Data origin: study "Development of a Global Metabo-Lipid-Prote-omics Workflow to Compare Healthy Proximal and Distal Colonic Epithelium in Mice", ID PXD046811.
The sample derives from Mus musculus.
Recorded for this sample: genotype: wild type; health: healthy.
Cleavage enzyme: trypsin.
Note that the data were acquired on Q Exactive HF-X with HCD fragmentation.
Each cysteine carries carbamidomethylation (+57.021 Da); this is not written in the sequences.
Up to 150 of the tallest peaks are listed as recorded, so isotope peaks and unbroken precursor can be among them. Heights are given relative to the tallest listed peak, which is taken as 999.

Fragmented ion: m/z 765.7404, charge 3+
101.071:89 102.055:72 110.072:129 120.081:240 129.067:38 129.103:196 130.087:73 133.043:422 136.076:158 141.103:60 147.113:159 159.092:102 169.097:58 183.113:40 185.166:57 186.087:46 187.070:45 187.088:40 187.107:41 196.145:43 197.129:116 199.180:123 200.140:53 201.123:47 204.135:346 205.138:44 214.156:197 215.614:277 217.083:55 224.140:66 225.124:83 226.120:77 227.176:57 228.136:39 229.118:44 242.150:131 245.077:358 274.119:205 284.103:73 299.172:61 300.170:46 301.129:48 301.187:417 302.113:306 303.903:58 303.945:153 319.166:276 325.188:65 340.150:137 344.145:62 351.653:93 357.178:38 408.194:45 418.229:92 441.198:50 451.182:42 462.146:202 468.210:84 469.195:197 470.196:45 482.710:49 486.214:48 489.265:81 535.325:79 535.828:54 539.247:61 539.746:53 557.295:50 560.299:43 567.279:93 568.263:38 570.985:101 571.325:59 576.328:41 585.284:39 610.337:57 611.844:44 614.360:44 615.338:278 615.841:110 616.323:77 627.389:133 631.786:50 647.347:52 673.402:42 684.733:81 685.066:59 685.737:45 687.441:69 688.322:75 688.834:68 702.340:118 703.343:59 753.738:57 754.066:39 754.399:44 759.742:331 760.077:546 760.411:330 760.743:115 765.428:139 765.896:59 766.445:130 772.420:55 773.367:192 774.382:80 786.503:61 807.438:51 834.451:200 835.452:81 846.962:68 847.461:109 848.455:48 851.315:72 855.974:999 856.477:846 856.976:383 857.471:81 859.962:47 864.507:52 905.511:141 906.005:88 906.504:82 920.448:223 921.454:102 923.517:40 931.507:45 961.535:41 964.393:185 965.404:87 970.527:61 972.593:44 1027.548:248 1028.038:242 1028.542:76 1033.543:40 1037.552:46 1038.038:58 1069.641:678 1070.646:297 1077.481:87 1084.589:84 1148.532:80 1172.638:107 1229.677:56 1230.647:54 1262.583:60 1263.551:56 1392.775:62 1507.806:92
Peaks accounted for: 855.97 y17 2+, 856.48 y17 2+ isotope, 760.08 precursor-NH3 3+, 856.98 y17 2+ 2nd isotope, 204.14 y2, 759.74 precursor-H2O 3+, 760.41 precursor-NH3 3+ isotope, 319.17 y3, 1027.55 y20 2+, 469.20 b4-NH3, 214.16 a2, 129.10 y1-H2O, 147.11 y1, 905.51 y18 2+, 340.15 b3-NH3, 242.15 b2, 760.74 precursor-NH3 3+ 2nd isotope, 847.46 y17-NH3 2+, 567.28 b5-H2O, 418.23 y4, 101.07 a1, 906.01 y18 2+ isotope, 468.21 b4-H2O, 225.12 b2-NH3, 906.50 y18 2+ 2nd isotope, 489.27 y5, 857.47 y17 2+ 3rd isotope, 130.09 y1-NH3, 102.06 Imm-E, 846.96 y17-H2O 2+, 224.14 b2-H2O, 344.15 DEV internal, 1038.04 b20-NH3 2+, 807.44 y16 2+, 557.30 a5, 441.20 DEVP internal, 486.21 b4, 859.96 b16-NH3 2+, 1037.55 b20-H2O 2+, 470.20 b4-NH3 isotope, 205.14 y2 isotope, 614.36 y12 2+, 560.30 y6, 961.54 y19-NH3 2+, 187.11 y2-NH3, 585.28 b5, 568.26 b5-NH3, 357.18 b3
Candidate: QLDEVPASIDALREVVAAVN[+0.9840]GK (prob. 90%)
PTMs: deamidation on N20; Explained intensity: 41%; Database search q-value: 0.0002; From protein: 2-Hydroxyacid oxidase 2 (Hao2, Q9NYQ2); Position in protein: 252-273; Measured neutral mass: 2294.199 Da; Stretches of unproven order: Q1-L2, A7-D10, A11-V16